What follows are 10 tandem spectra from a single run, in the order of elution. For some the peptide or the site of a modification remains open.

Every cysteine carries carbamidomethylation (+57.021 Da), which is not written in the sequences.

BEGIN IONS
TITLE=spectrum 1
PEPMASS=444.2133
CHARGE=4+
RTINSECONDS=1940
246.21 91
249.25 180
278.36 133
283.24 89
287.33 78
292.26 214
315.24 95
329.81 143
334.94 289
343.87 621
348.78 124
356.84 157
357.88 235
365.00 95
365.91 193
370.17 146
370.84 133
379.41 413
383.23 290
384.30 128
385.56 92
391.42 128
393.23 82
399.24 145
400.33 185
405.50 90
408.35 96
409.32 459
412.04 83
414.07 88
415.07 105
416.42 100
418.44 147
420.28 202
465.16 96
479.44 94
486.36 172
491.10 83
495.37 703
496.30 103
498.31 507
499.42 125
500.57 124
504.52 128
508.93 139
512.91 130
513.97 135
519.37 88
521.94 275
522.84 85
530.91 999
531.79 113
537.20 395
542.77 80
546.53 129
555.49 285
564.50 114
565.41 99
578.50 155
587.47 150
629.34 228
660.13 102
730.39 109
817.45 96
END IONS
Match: [Formyl]-HGSKYLATASTMDHAR
Match probability: 55%
Not ruled out: HGS[Formyl]KYLATASTMDHAR (25%); HGSK[Formyl]YLATASTMDHAR (5%)
Peak identities (best match): 246.21 is y(2); 357.88 is b(6)^2+; 383.23 is y(3); 409.32 is y(7)^2+; 479.44 is b(9)^2+; 495.37 is y(9)^2+; 498.31 is y(4); 499.42 is y(4) isotope; 530.91 is y(10)^2+; 537.20 is y(15)^3+; 587.47 is y(11)^2+; 629.34 is y(5); 730.39 is y(6); 817.45 is y(7)

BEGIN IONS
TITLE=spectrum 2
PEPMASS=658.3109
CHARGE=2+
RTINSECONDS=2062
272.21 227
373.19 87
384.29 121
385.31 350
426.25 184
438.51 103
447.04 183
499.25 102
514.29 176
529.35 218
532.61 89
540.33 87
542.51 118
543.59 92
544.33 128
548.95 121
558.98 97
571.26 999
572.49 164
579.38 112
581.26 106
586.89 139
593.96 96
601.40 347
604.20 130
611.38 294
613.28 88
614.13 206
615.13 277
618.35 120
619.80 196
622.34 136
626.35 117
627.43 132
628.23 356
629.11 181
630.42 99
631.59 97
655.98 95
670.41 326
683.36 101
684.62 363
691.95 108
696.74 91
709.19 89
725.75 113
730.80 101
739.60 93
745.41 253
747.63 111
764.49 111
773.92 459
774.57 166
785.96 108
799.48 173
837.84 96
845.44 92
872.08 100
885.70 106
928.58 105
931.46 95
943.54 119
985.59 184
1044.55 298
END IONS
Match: GGSQ[Deamidated]GEEVGELPR
Match probability: 98%
Chemical formula: C53H86N16O23
Order taken from the database: S3-Q4, P12-R13
Peak identities: 272.21 is y(2); 385.31 is y(3); 499.25 is b(6)-H2O; 514.29 is y(4); 571.26 is y(5); 601.40 is y(11)^2+; 628.23 is b(7)-H2O; 629.11 is b(7)-H2O isotope; 670.41 is y(6); 745.41 is b(8); 799.48 is y(7); 928.58 is y(8); 931.46 is b(10); 985.59 is y(9); 1044.55 is b(11)

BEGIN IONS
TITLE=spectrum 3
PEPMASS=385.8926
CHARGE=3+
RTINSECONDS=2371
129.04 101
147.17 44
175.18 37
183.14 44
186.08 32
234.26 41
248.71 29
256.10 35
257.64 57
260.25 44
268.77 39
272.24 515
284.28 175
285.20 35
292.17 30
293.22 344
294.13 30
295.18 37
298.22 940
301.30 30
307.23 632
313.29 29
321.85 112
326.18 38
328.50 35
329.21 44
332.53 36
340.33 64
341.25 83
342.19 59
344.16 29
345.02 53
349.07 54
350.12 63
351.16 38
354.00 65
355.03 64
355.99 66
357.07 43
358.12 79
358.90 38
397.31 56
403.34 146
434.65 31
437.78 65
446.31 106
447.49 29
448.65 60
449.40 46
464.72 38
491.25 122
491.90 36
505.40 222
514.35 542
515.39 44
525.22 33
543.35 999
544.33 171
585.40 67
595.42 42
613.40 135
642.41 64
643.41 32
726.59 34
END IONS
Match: [Formyl]-RGSGKVPWLK
Match probability: 40%
Not ruled out: RGSGK[Formyl]VPWLK (25%); RGS[Formyl]GKVPWLK (20%)
Peak identities (best match): 129.04 is y(1)-H2O; 147.17 is y(1); 260.25 is y(2); 272.24 is y(4)^2+; 298.22 is b(6)-H2O^2+; 307.23 is b(6)^2+; 321.85 is y(5)^2+; 329.21 is b(3); 446.31 is y(3); 447.49 is y(3) isotope; 505.40 is b(9)^2+; 514.35 is b(5); 515.39 is b(5) isotope; 543.35 is y(4); 544.33 is y(4) isotope; 613.40 is b(6); 642.41 is y(5); 643.41 is y(5) isotope

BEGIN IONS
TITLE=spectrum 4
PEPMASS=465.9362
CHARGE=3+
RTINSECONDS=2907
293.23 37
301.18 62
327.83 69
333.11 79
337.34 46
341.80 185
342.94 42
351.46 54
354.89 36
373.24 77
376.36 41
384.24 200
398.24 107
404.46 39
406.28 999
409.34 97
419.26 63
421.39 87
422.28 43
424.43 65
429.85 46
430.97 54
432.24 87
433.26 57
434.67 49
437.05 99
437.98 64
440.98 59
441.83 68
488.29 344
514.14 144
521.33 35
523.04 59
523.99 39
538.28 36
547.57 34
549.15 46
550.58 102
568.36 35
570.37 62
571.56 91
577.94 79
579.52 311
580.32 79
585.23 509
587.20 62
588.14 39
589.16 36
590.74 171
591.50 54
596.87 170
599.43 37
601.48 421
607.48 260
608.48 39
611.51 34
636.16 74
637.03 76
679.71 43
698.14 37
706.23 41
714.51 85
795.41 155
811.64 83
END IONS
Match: NKN[Deamidated]GVAPIIDVVR
Match probability: 75%
Not ruled out: N[Deamidated]KNGVAPIIDVVR (20%)
Peak identities (best match): 341.80 is b(7)^2+; 373.24 is y(3); 398.24 is b(8)^2+ or b(4)-NH3; 406.28 is y(7)^2+; 488.29 is y(4); 514.14 is b(5); 585.23 is b(6); 601.48 is y(5); 714.51 is y(6); 795.41 is b(8); 811.64 is y(7)

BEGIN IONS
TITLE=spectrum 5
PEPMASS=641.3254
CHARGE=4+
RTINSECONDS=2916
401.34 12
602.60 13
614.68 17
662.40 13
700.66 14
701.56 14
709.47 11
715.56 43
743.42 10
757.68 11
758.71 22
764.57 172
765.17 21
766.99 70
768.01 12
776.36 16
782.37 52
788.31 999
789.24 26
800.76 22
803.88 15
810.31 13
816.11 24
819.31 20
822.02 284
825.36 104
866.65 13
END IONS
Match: unassigned

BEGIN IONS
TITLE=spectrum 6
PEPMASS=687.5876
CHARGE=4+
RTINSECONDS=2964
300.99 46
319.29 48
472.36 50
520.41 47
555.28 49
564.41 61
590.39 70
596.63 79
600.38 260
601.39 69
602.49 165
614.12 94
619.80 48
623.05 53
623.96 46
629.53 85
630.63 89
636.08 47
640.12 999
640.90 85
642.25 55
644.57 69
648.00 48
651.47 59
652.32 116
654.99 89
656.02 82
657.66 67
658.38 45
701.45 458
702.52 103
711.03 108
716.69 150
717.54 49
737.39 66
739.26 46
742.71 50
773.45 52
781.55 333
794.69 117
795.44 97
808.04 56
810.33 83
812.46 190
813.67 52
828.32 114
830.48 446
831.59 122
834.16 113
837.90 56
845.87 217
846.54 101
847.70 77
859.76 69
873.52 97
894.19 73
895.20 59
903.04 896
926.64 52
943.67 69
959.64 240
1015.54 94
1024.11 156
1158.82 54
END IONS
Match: GNFRPN[Deamidated]GEAKSELCENLETPALATK
Match probability: 75%
Not ruled out: GN[Deamidated]FRPNGEAKSELCENLETPALATK (15%)
Peak identities (best match): 555.28 is b(5)-NH3; 600.38 is y(6); 601.39 is y(6) isotope; 640.12 is b(17)^3+; 701.45 is y(7); 702.52 is y(7) isotope; 781.55 is b(14)^2+; 812.46 is y(8)-H2O; 830.48 is y(8); 831.59 is y(8) isotope; 834.16 is b(23)^3+; 845.87 is b(15)^2+; 873.52 is b(8); 943.67 is y(9); 959.64 is b(17)^2+; 1024.11 is b(18)^2+; 1158.82 is b(21)^2+

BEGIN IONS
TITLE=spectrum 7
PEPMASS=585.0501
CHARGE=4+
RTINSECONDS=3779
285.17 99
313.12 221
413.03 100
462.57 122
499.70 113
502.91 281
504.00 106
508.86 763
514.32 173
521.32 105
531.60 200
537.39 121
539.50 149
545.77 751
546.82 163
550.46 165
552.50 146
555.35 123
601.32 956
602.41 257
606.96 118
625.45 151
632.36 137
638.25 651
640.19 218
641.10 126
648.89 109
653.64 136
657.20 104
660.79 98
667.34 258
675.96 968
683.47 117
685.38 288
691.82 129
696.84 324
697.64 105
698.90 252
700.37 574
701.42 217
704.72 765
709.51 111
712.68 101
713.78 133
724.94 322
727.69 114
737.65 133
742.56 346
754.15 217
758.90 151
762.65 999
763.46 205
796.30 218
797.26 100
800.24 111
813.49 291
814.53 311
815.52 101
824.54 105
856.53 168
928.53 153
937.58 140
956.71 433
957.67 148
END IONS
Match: [Formyl]-HFISGDEPKEKLDLVSYFGK
Match probability: 40%
Not ruled out: HFIS[Formyl]GDEPKEKLDLVSYFGK (35%)
Peak identities (best match): 285.17 is a(2); 313.12 is b(2); 508.86 is y(13)^3+ or b(13)^3+; 514.32 is y(4); 521.32 is y(9)^2+; 601.32 is y(5); 602.41 is y(5) isotope; 638.25 is y(17)^3+; 648.89 is b(11)^2+; 667.34 is b(6)-H2O; 675.96 is y(18)^3+; 685.38 is b(6); 700.37 is y(6); 701.42 is y(6) isotope; 724.94 is y(19)^3+; 762.65 is y(13)^2+; 796.30 is b(7)-H2O; 797.26 is b(7)-H2O isotope; 813.49 is y(7); 928.53 is y(8); 956.71 is y(17)^2+

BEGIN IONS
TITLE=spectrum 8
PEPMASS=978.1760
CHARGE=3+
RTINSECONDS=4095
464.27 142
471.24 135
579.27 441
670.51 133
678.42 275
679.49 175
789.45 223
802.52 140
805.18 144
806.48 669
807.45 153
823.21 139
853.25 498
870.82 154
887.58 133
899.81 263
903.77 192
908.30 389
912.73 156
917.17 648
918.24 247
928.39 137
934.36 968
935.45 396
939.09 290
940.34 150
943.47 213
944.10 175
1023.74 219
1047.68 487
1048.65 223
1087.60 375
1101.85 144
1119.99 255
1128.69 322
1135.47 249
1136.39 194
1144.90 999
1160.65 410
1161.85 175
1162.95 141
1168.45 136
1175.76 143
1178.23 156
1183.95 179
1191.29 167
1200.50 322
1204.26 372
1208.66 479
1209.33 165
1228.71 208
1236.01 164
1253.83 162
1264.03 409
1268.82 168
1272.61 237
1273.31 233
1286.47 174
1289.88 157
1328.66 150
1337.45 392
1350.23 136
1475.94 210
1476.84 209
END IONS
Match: FLEQQNQVLQTKWELLQQVDTSTR
Match probability: 90%
Chemical formula: C129H206N36O42
Order taken from the database: F1-L9, K12-E14, T21-R24
Peak identities: 464.27 is y(4); 579.27 is y(5); 678.42 is y(6); 789.45 is y(7)-NH3; 802.52 is y(13)^2+; 806.48 is y(7); 807.45 is y(7) isotope; 853.25 is y(14)^2+; 917.17 is y(15)^2+; 934.36 is y(8); 935.45 is y(8) isotope; 943.47 is b(15)^2+; 1047.68 is y(9); 1048.65 is y(9) isotope; 1160.65 is y(10); 1161.85 is y(10) isotope; 1228.71 is b(10); 1272.61 is y(21)^2+ or y(11)-NH3

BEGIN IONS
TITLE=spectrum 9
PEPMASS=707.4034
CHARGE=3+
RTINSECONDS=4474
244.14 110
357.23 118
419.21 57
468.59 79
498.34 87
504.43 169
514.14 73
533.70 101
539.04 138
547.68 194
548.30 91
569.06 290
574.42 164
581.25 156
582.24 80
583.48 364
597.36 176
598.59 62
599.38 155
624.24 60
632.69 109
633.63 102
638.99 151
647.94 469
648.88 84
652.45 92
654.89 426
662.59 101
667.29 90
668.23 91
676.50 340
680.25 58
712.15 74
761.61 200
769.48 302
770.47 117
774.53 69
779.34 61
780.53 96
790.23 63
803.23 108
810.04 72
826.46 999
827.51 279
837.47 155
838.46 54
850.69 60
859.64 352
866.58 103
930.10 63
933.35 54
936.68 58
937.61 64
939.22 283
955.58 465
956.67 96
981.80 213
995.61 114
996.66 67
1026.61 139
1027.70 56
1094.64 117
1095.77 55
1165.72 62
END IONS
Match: SAPVLRLEEVAEGAVT[Formyl]ILPK
Match probability: 85%
Chemical formula: C95H162N24O30
Order taken from the database: S1-A2, P3-R6, L7-E8, T16-I17, P19-K20
Peak identities: 244.14 is y(2); 357.23 is y(3); 498.34 is b(9)^2+; 539.04 is b(10)-H2O^2+; 547.68 is b(10)^2+; 574.42 is b(11)-H2O^2+; 583.48 is b(11)^2+; 599.38 is y(5); 624.24 is b(6); 638.99 is b(12)-H2O^2+; 647.94 is b(12)^2+; 654.89 is y(18)^3+; 676.50 is b(13)^2+; 712.15 is b(14)^2+; 761.61 is b(15)^2+; 769.48 is y(7); 770.47 is y(7) isotope; 826.46 is y(8); 827.51 is y(8) isotope; 866.58 is b(8); 930.10 is b(18)-H2O^2+; 937.61 is y(9)-H2O; 939.22 is b(18)^2+; 955.58 is y(9); 956.67 is y(9) isotope; 981.80 is y(18)^2+; 995.61 is b(9); 996.66 is b(9) isotope; 1026.61 is y(10); 1027.70 is y(10) isotope; 1094.64 is b(10); 1095.77 is b(10) isotope; 1165.72 is b(11)

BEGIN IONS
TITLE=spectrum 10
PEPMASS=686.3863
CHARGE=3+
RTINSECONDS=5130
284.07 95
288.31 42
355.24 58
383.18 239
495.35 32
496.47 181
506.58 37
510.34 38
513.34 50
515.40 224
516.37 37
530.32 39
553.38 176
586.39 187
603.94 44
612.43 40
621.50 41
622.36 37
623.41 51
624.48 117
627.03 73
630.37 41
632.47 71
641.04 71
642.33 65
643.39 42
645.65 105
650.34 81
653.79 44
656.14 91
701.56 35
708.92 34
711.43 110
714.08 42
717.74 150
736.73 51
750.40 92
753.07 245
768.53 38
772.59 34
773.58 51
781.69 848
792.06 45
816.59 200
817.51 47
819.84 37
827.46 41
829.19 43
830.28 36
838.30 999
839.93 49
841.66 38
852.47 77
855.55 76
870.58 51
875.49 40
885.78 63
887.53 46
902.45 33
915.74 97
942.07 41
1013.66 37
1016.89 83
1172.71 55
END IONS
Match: [Formyl]-VVGVIGASGSSVSIMVANILR
Match probability: 90%
Chemical formula: C89H157N25O28S
Order taken from the database: V1-G3, S11-I14, M15-V16, N18-I19
Peak identities: 288.31 is y(2); 383.18 is b(4); 496.47 is b(5); 515.40 is y(4); 516.37 is y(4) isotope; 553.38 is b(6); 586.39 is y(5); 621.50 is b(14)^2+; 624.48 is b(7); 645.65 is y(12)^2+; 711.43 is b(8); 717.74 is y(14)^2+; 750.40 is b(9)-H2O; 753.07 is y(15)^2+; 768.53 is b(9); 781.69 is y(16)^2+; 816.59 is y(7); 817.51 is y(7) isotope; 838.30 is y(17)^2+; 855.55 is b(10); 887.53 is y(18)^2+; 942.07 is b(20)^2+

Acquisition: Species listed for the study: Mus musculus and Rattus norvegicus. Conditions of this sample: material: brain membrane fraction; treatment: affinity purification with anti-GRM4; method: Orbitrap Elite, CID top10. Proteolytic enzyme: trypsin. Precursor fragmentation: CID. Fragment m/z values are accurate only to about 0.5.